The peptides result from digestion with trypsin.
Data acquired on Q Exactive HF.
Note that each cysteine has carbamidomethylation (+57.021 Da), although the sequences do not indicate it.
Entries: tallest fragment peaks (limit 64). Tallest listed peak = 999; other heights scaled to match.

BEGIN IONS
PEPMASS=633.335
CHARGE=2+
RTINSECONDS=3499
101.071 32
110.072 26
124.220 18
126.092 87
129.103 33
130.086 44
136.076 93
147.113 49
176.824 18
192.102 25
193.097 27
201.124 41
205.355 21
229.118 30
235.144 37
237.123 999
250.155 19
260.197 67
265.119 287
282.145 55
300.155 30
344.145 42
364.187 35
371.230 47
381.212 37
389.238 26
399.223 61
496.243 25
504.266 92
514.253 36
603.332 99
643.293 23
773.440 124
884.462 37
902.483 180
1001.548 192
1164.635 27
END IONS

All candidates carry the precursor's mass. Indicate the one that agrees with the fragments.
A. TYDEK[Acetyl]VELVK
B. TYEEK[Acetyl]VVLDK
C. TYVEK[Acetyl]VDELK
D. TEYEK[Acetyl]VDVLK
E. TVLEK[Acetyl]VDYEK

C
Matched b and y ions per candidate: 4 for A, 4 for B, 10 for C, 3 for D and 3 for E.

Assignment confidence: 99%
Peak annotations:
| m/z | ion |
|---|---|
| 126.092 | Imm-K(ac)-17 |
| 129.103 | y1-18 |
| 130.086 | y1-17 |
| 136.076 | Imm-Y |
| 147.113 | y1 |
| 201.124 | int VE-28 |
| 229.118 | int VE |
| 237.123 | a2 |
| 260.197 | y2 |
| 265.119 | b2 |
| 282.145 | int EK[Acetyl]-18 |
| 300.155 | int EK[Acetyl] |
| 344.145 | int VDE |
| 364.187 | b3 |
| 371.230 | y3-18 |
| 381.212 | int VEK[Acetyl]-18 |
| 389.238 | y3 |
| 399.223 | int VEK[Acetyl] |
| 504.266 | y4 |
| 514.253 | int EK[Acetyl]VD |
| 603.332 | y5 |
| 773.440 | y6 |
| 902.483 | y7 |
| 1001.548 | y8 |